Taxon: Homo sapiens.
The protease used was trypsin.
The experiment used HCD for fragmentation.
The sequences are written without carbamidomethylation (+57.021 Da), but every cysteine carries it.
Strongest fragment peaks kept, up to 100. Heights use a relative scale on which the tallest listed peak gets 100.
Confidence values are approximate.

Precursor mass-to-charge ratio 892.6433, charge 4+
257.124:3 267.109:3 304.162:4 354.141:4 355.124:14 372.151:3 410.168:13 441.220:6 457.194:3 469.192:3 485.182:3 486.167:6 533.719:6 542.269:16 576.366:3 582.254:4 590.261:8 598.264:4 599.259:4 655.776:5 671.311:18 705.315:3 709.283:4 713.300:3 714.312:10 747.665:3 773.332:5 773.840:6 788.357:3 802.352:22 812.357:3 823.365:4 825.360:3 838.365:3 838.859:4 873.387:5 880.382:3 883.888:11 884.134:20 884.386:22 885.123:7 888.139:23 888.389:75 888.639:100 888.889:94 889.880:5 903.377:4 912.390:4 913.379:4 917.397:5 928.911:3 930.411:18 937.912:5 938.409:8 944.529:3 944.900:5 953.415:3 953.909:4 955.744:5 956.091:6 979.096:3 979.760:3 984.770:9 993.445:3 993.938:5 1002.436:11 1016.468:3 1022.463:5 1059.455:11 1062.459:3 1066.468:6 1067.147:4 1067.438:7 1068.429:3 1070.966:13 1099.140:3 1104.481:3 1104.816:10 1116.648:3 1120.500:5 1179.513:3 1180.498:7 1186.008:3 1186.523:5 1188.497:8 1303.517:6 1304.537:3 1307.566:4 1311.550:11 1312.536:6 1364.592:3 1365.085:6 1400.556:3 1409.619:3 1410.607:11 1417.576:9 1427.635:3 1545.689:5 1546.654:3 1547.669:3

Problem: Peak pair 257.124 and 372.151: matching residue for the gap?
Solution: The step is 115.027; aspartate (D) has residue mass 115.027 and matches it.

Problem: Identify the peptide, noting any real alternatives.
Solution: QQDMISHDELMVHEETVKNDEEQMETHER
How sure: 99%

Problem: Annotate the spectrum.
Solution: 257.124: b2 | 267.109: int(HE) | 304.162: y2 | 354.141: b3-H2O | 355.124: b3-NH3 | 372.151: b3 | 441.220: y3 | 457.194: y7-NH3++ | 469.192: b8-H2O++ | 485.182: b4-H2O | 486.167: b4-NH3 | 533.719: b9-H2O++ | 542.269: y4 | 590.261: b10-H2O++ | 598.264: b5-H2O | 599.259: b10++ | 655.776: b11-H2O++ | 671.311: y5 | 705.315: b12-H2O++ | 709.283: y11++ | 714.312: b12++ | 773.332: y12++ | 773.840: b13-H2O++ | 802.352: y6 | 838.365: b14-H2O++ | 838.859: b14-NH3++ | 873.387: y14++ | 888.139: precursor-H2O++++ | 888.389: precursor-NH3++++ | 888.639: precursor-NH3++++ isotope | 888.889: precursor-NH3++++ 2nd isotope | 903.377: b15-NH3++ | 912.390: y7-H2O | 913.379: y7-NH3 | 928.911: y15-H2O++ | 930.411: y7 | 937.912: y15++ | 938.409: y15++ isotope | 953.415: b16-H2O++ | 953.909: b16-NH3++ | 955.744: y23+++ | 984.770: y24+++ | 993.445: y16-H2O++ | 993.938: y16-NH3++ | 1002.436: y16++ | 1022.463: y25+++ | 1059.455: y8 | 1062.459: y17-NH3++ | 1070.966: y17++ | 1104.481: y27+++ | 1104.816: y27+++ isotope | 1120.500: y18++ | 1179.513: b10-H2O | 1180.498: b10-NH3 | 1186.008: y19++ | 1188.497: y9 | 1303.517: y10 | 1311.550: b11-NH3 | 1364.592: y22++ | 1365.085: y22++ isotope | 1400.556: y11-NH3 | 1409.619: b12-H2O | 1410.607: b12-NH3 | 1417.576: y11 | 1427.635: b12 | 1546.654: b13-H2O | 1547.669: b13-NH3

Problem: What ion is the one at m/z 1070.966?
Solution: m/z 1070.966 is identified as y17++, representing the last 17 residues (HEETVKNDEEQMETHER), charge 2+.

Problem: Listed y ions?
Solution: y2, y3, y4, y5, y6, y7, y8, y9, y10, y11, y12, y14, y15, y16, y17, y18, y19, y22, y23, y24, y25 and y27.

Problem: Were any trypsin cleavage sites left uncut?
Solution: 1 left uncut: after K18.